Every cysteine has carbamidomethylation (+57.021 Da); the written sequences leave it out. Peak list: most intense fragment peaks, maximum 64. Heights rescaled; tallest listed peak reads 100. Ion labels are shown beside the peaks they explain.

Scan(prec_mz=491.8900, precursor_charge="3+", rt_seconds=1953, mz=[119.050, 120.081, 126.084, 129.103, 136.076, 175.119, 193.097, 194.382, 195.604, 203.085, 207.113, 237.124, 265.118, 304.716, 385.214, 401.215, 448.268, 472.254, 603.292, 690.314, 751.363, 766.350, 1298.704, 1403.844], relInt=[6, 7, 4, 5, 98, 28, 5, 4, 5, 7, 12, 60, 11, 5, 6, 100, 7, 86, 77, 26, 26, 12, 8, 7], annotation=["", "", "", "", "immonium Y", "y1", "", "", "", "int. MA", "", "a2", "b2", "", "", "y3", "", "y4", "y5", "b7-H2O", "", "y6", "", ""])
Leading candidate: TYVGTN[+0.9840]AYMAPER [85%] or TYVGTNAYMAPER at M+1 [5%]
A deamidated peptide is hard to tell from a heavier isotope of the unmodified one.
Molecular formula: C64H96N16O22S | Calculated monoisotopic mass: 1472.6606 Da | Error: -8.4 ppm | Bond coverage: 6 of 12 | Organism: Homo sapiens | Residues the ladder does not order: T1-Y2, V3-A7, P11-E12

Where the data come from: Taxonomy: Homo sapiens. The digest was prepared with trypsin. The peptide ions were fragmented by HCD.